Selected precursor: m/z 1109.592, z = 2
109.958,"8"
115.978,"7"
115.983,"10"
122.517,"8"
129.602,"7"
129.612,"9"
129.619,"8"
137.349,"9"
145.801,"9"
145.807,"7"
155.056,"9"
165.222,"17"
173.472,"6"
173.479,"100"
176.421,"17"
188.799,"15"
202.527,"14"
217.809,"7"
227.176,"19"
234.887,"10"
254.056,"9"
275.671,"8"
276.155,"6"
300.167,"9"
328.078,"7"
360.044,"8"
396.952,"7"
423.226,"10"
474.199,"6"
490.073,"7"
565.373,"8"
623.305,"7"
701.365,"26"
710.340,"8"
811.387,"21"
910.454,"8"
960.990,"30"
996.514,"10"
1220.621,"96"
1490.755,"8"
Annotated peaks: y2 +EK at 276.155 | y3 +F at 423.226 | y5 +AE at 623.305 | y6 +S at 710.340 | y7 +T at 811.387 | y8 +V at 910.454 | y11 +PNV at 1220.621 | y14 +GNV at 1490.755 | y18 2+ at 960.990 | y19 2+ +A at 996.514 | b2 +LL at 227.176 | b6 at 565.373
Likeliest peptide: LLAPLGYGNVPNVVTSAEFEK, probability 0.99
Modifications: none
Calculated monoisotopic mass: 2217.1681 Da
Cleavages seen: 11 of 20
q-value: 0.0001
From protein: Heterodisulfide reductase, iron-sulfur-binding subunit, putative (DVU_0849, Q72DT0)

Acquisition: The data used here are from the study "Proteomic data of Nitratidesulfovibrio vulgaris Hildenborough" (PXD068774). The sample was sourced from Nitratidesulfovibrio vulgaris str. Hildenborough. Recorded for this sample: strain: Hildenborough DSM 644; material: whole cell pellet; treatment: no sulfamethoxazole; dose: 0 µM; medium: hydrogen, acetate, sulfate; time: day 31, late stationary phase; extract: tryptic digest of crude extract. Digestion enzyme: trypsin. Setup: Orbitrap Fusion, HCD.